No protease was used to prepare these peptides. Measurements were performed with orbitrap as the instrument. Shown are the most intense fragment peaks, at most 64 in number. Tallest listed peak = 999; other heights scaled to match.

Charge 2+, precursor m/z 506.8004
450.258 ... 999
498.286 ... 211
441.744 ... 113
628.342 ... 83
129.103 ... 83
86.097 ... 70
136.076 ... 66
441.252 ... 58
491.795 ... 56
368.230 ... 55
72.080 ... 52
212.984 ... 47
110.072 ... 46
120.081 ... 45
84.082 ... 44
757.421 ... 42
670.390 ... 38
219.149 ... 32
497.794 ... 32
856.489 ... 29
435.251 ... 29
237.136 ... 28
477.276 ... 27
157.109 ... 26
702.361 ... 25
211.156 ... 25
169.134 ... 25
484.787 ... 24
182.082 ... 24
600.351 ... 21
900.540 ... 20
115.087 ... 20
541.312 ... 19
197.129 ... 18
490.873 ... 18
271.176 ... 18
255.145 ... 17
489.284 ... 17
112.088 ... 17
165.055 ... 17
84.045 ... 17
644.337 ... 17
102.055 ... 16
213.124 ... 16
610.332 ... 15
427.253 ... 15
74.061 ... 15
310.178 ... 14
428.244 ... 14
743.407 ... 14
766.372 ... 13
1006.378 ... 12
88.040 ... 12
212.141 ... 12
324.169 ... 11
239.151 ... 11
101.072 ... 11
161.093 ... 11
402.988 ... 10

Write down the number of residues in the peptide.
Residues: 9.

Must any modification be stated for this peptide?
No reportable modification.

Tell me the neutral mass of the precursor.
M = (m/z − 1.00728) × 2 = 1011.586 Da.

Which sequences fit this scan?
RVSPTSPRL (confidence 0.99)

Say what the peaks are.
72.08 = imm(V) | 74.06 = imm(T) | 86.10 = imm(L/I) | 112.09 = imm(R-NH3) | 239.15 = b(2)-NH3 | 271.18 = y(2)-NH3 | 368.23 = y(3)-NH3 | 441.25 = b(8)^2 | 497.79 = precursor-H2O^2 | 498.29 = precursor-NH3^2 | 541.31 = b(5) | 600.35 = a(6) | 610.33 = b(6)-H2O | 628.34 = b(6) | 670.39 = y(6) | 757.42 = y(7) | 856.49 = y(8)